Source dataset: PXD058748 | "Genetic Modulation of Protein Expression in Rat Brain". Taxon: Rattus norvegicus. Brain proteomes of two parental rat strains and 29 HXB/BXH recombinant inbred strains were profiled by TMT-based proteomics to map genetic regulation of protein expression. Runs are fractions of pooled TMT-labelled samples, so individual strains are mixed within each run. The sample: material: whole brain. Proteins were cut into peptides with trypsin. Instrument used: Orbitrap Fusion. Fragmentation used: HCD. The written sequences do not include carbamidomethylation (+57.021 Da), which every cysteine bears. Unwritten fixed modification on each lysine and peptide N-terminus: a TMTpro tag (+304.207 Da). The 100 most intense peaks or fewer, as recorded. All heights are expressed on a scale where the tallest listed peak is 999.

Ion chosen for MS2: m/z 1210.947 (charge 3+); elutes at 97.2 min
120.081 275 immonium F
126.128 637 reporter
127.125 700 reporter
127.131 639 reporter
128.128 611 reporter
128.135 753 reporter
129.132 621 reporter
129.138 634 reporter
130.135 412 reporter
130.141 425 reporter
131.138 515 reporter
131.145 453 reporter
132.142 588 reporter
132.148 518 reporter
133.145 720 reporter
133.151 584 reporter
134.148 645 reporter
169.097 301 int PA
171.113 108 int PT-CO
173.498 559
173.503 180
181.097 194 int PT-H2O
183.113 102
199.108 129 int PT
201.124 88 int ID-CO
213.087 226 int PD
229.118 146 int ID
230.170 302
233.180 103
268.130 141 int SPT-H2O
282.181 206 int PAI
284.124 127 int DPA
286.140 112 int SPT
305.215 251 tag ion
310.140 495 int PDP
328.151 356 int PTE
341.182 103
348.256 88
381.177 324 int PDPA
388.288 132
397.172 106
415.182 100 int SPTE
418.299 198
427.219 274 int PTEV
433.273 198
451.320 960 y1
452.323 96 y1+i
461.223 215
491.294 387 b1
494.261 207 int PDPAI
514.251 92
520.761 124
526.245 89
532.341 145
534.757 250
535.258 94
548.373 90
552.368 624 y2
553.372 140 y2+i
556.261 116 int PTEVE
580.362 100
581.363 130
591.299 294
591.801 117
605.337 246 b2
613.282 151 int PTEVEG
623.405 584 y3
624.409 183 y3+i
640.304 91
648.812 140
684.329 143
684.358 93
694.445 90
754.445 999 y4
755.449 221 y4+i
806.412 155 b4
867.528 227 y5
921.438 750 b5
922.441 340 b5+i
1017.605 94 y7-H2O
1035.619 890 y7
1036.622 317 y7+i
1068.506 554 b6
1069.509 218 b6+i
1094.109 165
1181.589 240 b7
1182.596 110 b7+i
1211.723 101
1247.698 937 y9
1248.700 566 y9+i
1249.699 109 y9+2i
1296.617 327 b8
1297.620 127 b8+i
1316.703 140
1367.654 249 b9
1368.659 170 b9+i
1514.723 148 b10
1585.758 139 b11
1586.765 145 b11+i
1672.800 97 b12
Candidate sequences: {"WNSNDFIDAFASPTEVEGVPDPAIMATK": 0.99}
Elemental formula: C151[13C]14H250N34[15N]4O51S; Calculated mass: 3629.8209 Da; Backbone bonds with an ion: 18 of 27; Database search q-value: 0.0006; Source protein: Membrane-associated phosphatidylinositol transfer protein 1 (Pitpnm1, Q5U2N3); Species: Rattus norvegicus; Observed mass: 3629.819 Da